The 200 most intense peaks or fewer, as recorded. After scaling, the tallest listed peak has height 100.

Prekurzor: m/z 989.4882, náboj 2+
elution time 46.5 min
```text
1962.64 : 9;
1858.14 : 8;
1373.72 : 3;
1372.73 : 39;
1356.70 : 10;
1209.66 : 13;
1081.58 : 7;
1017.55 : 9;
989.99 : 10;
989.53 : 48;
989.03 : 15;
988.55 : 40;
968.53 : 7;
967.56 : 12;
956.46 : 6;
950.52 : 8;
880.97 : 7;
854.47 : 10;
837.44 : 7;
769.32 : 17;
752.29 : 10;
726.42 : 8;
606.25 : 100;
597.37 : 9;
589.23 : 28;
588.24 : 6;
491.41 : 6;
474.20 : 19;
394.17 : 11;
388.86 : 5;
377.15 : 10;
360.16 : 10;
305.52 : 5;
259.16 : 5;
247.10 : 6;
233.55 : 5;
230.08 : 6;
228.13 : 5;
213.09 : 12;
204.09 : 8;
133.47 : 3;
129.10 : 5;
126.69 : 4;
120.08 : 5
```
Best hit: VQQKLEQLNQYPDFNN, 0.99
Calculated monoisotopic mass: 1976.9592 Da
Precursor error: +1.3 ppm
Intensity explained: 63%
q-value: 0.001
Protein: Transportin-1 (TNPO1, Q92973)
Position in protein: 41-56
Precursor neutral mass: 1976.962 Da
Peak assignments: {"120.08": "imm(F)", "213.09": "internal-PD", "228.13": "b2", "230.08": "y2-NH3", "247.10": "y2", "360.16": "internal-PDF", "377.15": "y3-NH3", "394.17": "y3", "474.20": "internal-PDFN", "588.24": "y5-H2O", "589.23": "y5-NH3", "597.37": "b5", "606.25": "y5", "726.42": "b6", "752.29": "y6-NH3", "769.32": "y6", "837.44": "b7-NH3", "854.47": "b7", "950.52": "b8-NH3", "967.56": "b8", "1081.58": "b9", "1209.66": "b10", "1372.73": "b11", "1373.72": "b11 M+1"}

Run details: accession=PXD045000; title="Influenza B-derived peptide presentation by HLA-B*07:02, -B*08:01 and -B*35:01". Species: Homo sapiens. The samples were not digested with a protease. Instrument used: Q Exactive.